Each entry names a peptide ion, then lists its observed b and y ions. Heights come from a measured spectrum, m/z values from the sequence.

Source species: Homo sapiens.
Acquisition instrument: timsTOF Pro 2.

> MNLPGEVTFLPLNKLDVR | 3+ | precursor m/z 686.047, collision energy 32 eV
246.091 80 b_2
274.187 70 y_2
359.175 33 b_3
477.790 71 y_8²⁺
502.298 55 y_4
607.866 43 y_10²⁺
630.393 51 y_5
658.390 93 y_11²⁺
707.924 33 y_12²⁺
741.360 35 b_7
744.436 16 y_6
772.446 58 y_13²⁺
800.956 90 y_14²⁺
849.483 100 y_15²⁺
857.520 14 y_7
906.025 70 y_16²⁺
954.573 57 y_8
1067.657 38 y_9
1214.726 36 y_10
1315.773 32 y_11
1414.842 14 y_12

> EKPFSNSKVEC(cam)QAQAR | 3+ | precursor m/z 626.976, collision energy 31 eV
355.198 32 b_3
445.252 51 y_4
545.277 100 y_9²⁺
573.310 32 y_5
588.793 56 y_10²⁺
589.298 11 b_5
645.815 12 y_11²⁺
689.331 92 y_12²⁺
703.341 11 b_6
733.341 54 y_6
762.865 72 y_13²⁺
811.391 50 y_14²⁺
817.386 34 b_14²⁺
862.384 50 y_7
961.452 66 y_8
1089.547 23 y_9
1377.654 30 y_12

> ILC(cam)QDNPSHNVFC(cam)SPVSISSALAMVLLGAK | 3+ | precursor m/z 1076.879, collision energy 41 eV
388.255 64 y_4
501.340 18 y_5
590.264 79 b_10²⁺
600.408 46 y_6
713.333 89 b_12²⁺
730.431 100 y_15²⁺
731.448 98 y_7
778.958 71 y_16²⁺
802.486 86 y_8
915.570 46 y_9
934.925 100 b_16²⁺
978.441 20 b_17²⁺
1034.983 48 b_18²⁺
1073.639 57 y_11
1078.499 46 b_19²⁺
1157.533 93 b_21²⁺
1160.671 38 y_12
1360.787 18 y_14
1421.715 39 y_27²⁺
1425.658 41 b_12
1459.855 80 y_15
1585.689 41 b_13

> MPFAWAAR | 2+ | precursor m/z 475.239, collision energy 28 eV
317.193 10 y_3
376.169 50 b_3
503.272 100 y_4
574.310 71 y_5
721.378 38 y_6
818.431 55 y_7

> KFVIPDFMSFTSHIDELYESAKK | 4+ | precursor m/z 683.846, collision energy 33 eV
419.737 54 y_7²⁺
433.277 30 y_4
488.323 100 b_4
562.320 55 y_5
700.403 59 b_6
710.359 47 y_12²⁺
725.383 31 y_6
760.883 55 y_13²⁺
847.471 33 b_7
877.933 81 y_15²⁺
943.454 25 y_16²⁺
967.509 16 y_8
1082.536 31 y_9
1123.028 40 y_19²⁺
1332.679 28 y_11
1419.711 27 y_12

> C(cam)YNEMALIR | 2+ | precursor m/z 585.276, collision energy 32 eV
288.203 46 y_2
324.101 32 b_2
401.287 64 y_3
438.144 29 b_3
472.324 100 y_4
603.365 45 y_5
732.407 32 y_6
846.450 45 y_7
1009.514 14 y_8

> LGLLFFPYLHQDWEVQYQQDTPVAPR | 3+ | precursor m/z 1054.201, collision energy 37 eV
284.197 19 b_3
343.209 63 y_3
539.330 76 y_5
691.418 76 b_6
701.360 41 y_12²⁺
755.405 17 y_7
880.446 56 b_14²⁺
883.463 73 y_8
1011.522 85 y_9
1048.993 80 y_17²⁺
1174.585 86 y_10
1187.067 85 y_19²⁺
1235.593 92 y_20²⁺
1302.644 19 y_11
1311.637 17 b_21²⁺
1382.661 100 y_22²⁺
1401.712 39 y_12
1439.203 39 y_23²⁺

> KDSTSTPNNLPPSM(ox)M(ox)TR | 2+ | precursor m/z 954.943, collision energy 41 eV
754.322 34 y_6
851.375 97 y_7
945.427 32 b_9
964.459 66 y_8
1058.511 17 b_10
1192.545 100 y_10
1477.677 57 y_13
1578.725 31 y_14

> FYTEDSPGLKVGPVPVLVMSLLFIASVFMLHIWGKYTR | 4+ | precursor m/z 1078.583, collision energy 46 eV
311.139 40 b_2
412.187 12 b_3
569.774 52 b_10²⁺
587.330 100 y_9²⁺
619.309 38 b_11²⁺
624.346 12 y_5
656.256 19 b_5
726.384 25 y_11²⁺
743.288 53 b_6
745.880 60 b_14²⁺
810.426 55 y_6
819.435 16 y_13²⁺
840.341 28 b_7
843.940 30 b_16²⁺
854.953 43 y_14²⁺
900.483 38 b_17²⁺
911.495 11 y_15²⁺
923.510 24 y_7
950.017 48 b_18²⁺
985.029 24 y_16²⁺
1010.447 56 b_9
1015.537 25 b_19²⁺
1041.572 57 y_17²⁺
1059.053 56 b_20²⁺
1060.569 45 y_8
1098.114 49 y_18²⁺
1115.595 28 b_21²⁺
1138.542 34 b_10
1141.630 30 y_19²⁺
1173.653 11 y_9
1207.150 39 y_20²⁺
1256.684 90 y_21²⁺
1294.631 53 b_12
1313.226 12 y_22²⁺
1362.760 25 y_23²⁺
1411.287 52 y_24²⁺
1490.753 12 b_14
1651.440 24 y_29²⁺
1686.874 12 b_16

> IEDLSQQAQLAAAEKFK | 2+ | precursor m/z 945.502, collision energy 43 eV
294.181 32 y_2
358.161 56 b_3
422.276 100 y_3
471.245 86 b_4
551.319 15 y_4
558.277 56 b_5
622.356 74 y_5
686.336 69 b_6
693.393 62 y_6
764.430 15 y_7
814.394 32 b_7
877.514 30 y_8
885.431 14 b_8
1005.573 16 y_9
1013.490 86 b_9
1076.610 15 y_10
1126.574 14 b_10
1197.611 69 b_11
1204.668 63 y_11
1268.648 14 b_12
1332.727 55 y_12
1419.759 90 y_13
1532.843 53 y_14
1647.870 15 y_15

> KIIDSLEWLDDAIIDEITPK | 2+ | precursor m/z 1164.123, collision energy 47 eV
345.213 63 y_3
470.297 76 b_4
670.413 47 b_6
799.456 35 b_7
815.451 63 y_7
999.572 100 y_9
1229.626 32 y_11
1512.794 32 b_13

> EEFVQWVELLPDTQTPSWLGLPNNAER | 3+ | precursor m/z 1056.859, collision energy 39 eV
633.288 55 b_5
700.337 84 y_6
813.421 18 y_7
819.367 25 b_6
870.443 56 y_8
918.436 20 b_7
1047.478 24 b_8
1160.562 100 b_9
1273.646 24 b_10
1353.691 18 y_12
1382.209 18 y_24²⁺
1455.743 38 y_25²⁺

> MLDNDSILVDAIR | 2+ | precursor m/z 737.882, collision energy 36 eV
360.159 48 b_3
474.267 95 y_4
573.336 23 y_5
686.420 100 y_6
886.536 25 y_8
1001.563 48 y_9
1230.632 61 y_11

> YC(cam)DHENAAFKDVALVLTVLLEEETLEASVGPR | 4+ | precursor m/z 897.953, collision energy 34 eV
272.172 29 y_2
329.193 62 y_3
428.262 29 y_4
515.294 36 y_5
586.331 85 y_6
618.759 23 b_10²⁺
705.230 56 b_5
715.362 39 y_13²⁺
715.373 100 y_7
725.806 71 b_12²⁺
761.325 10 b_13²⁺
817.867 39 b_14²⁺
828.457 37 y_8
867.401 19 b_15²⁺
923.943 61 b_16²⁺
929.505 43 y_9
1024.001 41 b_18²⁺
1058.548 9 y_10
1080.543 79 b_19²⁺
1137.085 46 b_20²⁺
1187.590 42 y_11
1201.607 61 b_21²⁺
1266.128 80 b_22²⁺
1330.649 23 b_23²⁺
1381.173 19 b_24²⁺
1437.715 36 b_25²⁺
1537.755 53 b_27²⁺